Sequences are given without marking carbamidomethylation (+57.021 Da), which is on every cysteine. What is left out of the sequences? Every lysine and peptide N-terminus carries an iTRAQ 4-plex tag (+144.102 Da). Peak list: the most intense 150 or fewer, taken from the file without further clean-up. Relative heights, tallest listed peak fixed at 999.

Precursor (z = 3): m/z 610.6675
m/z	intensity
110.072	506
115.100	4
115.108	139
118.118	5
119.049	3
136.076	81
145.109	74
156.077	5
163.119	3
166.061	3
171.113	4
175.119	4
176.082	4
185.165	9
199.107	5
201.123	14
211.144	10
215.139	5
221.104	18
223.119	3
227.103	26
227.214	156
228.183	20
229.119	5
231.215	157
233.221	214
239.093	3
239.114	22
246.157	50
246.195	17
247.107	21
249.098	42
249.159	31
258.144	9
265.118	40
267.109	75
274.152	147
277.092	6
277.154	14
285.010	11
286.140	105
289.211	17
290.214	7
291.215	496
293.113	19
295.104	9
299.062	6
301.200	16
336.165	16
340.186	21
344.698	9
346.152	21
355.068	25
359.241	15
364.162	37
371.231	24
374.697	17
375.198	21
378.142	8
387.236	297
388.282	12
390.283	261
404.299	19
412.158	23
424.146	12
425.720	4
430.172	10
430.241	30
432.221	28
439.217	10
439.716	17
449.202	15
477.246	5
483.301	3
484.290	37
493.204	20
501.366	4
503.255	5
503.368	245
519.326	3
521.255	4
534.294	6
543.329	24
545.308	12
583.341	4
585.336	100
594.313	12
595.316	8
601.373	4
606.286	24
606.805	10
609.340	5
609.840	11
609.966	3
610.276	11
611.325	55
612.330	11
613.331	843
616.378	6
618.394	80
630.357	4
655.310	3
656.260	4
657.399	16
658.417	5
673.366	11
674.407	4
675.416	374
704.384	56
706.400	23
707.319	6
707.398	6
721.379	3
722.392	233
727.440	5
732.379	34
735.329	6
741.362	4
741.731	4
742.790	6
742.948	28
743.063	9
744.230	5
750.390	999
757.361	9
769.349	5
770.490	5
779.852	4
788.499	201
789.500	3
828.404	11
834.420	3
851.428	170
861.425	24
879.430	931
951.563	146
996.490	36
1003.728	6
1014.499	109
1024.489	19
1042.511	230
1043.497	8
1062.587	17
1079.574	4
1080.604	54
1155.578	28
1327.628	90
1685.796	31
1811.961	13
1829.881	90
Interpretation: ELPEHEYLGDLVK
Match probability: 0.99
Precursor mass error: -0.4 ppm
Matched intensity: 77%
Bonds covered: 12 of 12
Neutral mass: 1828.981 Da
Order not shown by the fragments: none
Annotated peaks: 110.072 is imm. H, 115.108 is reporter, 136.076 is imm. Y, 145.109 is whole tag, 171.113 is int(LG), 199.107 is int(PE-CO), 201.123 is int(DL-CO), 211.144 is int(LP), 227.103 is int(PE), 229.119 is int(DL), 239.114 is int(EH-CO), 246.157 is a1, 249.098 is int(EH-H2O), 249.159 is int(YL-CO), 265.118 is int(EY-CO), 267.109 is int(EH), 274.152 is b1, 277.154 is int(YL), 286.140 is int(LGD), 291.215 is y1, 293.113 is int(EY), 340.186 is int(LPE), 346.152 is int(PEH-H2O), 359.241 is a2, 364.162 is int(PEH), 387.236 is b2, 390.283 is y2, 430.172 is int(HEY), 449.202 is int(YLGD), 477.246 is int(LPEH), 484.290 is b3, 493.204 is int(PEHE), 503.368 is y3, 585.336 is a4, 601.373 is y4-NH3, 606.805 is b9 2+, 613.331 is b4, 618.394 is y4, 655.310 is b10-H2O 2+, 657.399 is y5-H2O, 675.416 is y5, 722.392 is a5, 732.379 is b5-H2O, 750.390 is b5, 769.349 is int(PEHEYL), 770.490 is y6-H2O, 788.499 is y6, 789.500 is y6 13C, 861.425 is b6-H2O, 879.430 is b6, 951.563 is y7, 1024.489 is b7-H2O, 1062.587 is y8-H2O, 1080.604 is y8, 1155.578 is b8, 1327.628 is b10

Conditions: Taxonomy: Neisseria gonorrhoeae. Experimental condition: material: cells; medium: GC agar; time: 20 h growth; extract: whole-cell lysate, tryptic peptides; itraq channels: reference strain ATCC 49226 (114) and three cephalosporin-resistant clinical isolates (115, 116, 117). Digestion of the proteins employed trypsin. Spectra were acquired on Q Exactive.